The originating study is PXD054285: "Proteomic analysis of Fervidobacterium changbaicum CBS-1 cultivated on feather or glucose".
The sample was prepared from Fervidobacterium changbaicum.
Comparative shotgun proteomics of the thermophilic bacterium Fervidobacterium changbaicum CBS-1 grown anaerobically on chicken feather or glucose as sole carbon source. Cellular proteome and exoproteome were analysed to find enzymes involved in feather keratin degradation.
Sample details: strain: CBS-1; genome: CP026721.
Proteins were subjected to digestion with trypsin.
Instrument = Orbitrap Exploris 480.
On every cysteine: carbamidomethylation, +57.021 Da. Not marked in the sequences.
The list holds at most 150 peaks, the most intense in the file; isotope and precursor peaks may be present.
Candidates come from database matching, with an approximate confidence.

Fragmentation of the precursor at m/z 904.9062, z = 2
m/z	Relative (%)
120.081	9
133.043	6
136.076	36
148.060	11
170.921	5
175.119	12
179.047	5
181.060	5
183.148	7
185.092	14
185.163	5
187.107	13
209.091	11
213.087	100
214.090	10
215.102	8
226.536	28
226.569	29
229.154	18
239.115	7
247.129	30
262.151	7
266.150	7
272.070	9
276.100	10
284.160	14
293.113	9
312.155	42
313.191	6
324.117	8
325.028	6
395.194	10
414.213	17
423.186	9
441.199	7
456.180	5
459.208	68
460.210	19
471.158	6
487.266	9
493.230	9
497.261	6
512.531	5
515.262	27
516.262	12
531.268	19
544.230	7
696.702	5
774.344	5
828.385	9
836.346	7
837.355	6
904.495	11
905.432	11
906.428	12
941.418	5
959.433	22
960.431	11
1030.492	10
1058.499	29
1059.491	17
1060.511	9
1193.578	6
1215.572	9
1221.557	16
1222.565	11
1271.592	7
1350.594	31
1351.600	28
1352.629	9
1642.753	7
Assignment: YIHTPSEMVYEPDVE (prob. 0.99)
Mass error: +0.2 ppm
Matched intensity: 43%
Observed mass: 1807.798 Da
Termini: one end was not made by the enzyme
Order not fixed by the main ion series: Y1-H3, P5-E7, P12-D13
Fragment annotation:
m/z 136.08: imm(Y)
m/z 148.06: y1+
m/z 247.13: y2+
m/z 312.16: internal PDV
m/z 414.21: b3+
m/z 441.20: y4-H2O+
m/z 459.21: y4+
m/z 460.21: y4+ 13C
m/z 487.27: a4+
m/z 515.26: b4+
m/z 516.26: b4+ 13C
m/z 828.39: b7+
m/z 941.42: b8-H2O+
m/z 959.43: b8+
m/z 960.43: b8+ 13C
m/z 1058.50: b9+
m/z 1221.56: b10+
m/z 1222.57: b10+ 13C
m/z 1350.59: b11+
m/z 1351.60: b11+ 13C